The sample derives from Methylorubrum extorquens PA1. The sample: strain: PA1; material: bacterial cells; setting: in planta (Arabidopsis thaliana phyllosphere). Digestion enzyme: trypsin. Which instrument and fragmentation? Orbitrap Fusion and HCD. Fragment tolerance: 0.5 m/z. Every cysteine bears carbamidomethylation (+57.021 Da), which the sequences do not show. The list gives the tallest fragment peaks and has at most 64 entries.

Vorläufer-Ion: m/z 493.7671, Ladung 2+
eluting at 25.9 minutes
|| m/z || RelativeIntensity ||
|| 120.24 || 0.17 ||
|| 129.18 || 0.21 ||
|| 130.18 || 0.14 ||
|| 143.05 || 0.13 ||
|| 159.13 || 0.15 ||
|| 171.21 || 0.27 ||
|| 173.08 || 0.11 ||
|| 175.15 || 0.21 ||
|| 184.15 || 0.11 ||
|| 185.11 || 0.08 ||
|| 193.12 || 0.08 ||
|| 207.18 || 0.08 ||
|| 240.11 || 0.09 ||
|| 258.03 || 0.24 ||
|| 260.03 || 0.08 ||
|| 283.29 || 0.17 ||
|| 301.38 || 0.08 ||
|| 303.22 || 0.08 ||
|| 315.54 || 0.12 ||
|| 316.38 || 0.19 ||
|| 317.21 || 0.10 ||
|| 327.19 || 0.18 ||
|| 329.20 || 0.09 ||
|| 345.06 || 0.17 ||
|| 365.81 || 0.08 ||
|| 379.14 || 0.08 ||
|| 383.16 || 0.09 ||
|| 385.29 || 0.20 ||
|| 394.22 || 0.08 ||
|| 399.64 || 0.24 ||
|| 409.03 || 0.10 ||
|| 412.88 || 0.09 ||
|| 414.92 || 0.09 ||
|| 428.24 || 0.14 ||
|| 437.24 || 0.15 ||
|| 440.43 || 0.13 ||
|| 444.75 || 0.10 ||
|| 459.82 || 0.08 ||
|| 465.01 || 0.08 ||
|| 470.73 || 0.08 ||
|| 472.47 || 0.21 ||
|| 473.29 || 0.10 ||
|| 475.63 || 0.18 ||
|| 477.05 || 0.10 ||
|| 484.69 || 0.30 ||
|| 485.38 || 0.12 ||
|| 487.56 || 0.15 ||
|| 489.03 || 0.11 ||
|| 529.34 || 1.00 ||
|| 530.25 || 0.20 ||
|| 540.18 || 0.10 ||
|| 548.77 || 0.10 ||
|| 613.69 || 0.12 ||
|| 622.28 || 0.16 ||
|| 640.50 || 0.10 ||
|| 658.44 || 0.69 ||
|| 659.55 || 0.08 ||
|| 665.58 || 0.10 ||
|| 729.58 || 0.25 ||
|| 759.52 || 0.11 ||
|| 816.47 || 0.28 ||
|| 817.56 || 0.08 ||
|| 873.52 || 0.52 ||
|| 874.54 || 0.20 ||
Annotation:
y1: 175.15
y3: 385.29
y4: 472.47
y5: 529.34
y6: 658.44
y7: 729.58
y8: 816.47
y9: 873.52
y9++: 437.24
b2: 171.21
b4: 329.20
b3-H2O: 240.11
precursor-H2O++: 484.69
y5 isotope: 530.25
y6 isotope: 659.55
y8 isotope: 817.56
y9 isotope: 874.54
Best candidate: IGSAEGSPLR
Estimated confidence: confident, 99%
Other possibilities: nothing close
PTMs: none; Calculated monoisotopic mass: 985.5193 Da; Mass error: +0.4 ppm; Bond coverage: 8 of 9; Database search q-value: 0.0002